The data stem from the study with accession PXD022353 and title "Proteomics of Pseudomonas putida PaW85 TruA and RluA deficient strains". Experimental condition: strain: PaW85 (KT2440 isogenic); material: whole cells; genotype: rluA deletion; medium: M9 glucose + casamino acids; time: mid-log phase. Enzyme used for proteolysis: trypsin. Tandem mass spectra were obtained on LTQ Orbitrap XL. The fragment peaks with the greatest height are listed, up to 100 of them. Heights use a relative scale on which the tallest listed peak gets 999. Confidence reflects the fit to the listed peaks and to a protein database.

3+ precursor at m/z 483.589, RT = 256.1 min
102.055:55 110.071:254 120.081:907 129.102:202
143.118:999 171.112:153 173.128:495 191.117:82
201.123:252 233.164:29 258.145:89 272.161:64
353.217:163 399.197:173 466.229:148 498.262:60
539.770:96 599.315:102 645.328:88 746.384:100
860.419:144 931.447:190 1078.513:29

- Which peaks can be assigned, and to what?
  a2: 143.12
immonium F: 120.08
internal LS-CO: 173.13
immonium H: 110.07
internal LS: 201.12
y1-H2O: 129.10
y8: 931.45
y3: 399.20
b4-H2O: 353.22
b2: 171.11
y8++: 466.23
y7: 860.42
y5: 599.32
y6: 746.38
y9++: 539.77
b3: 258.15
y4: 498.26
y9: 1078.51

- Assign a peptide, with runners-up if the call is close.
  1) GLSLFANFTVHDK (prob. 99%)

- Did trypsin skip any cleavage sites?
  There are none.

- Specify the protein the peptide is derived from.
  Carbohydrate-selective porin (oprB-I, Q88P34), residues 320 to 332.

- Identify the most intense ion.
  The peak at m/z 143.118 comes from a2, that is, the first 2 residues (GL), charge 1+, minus CO.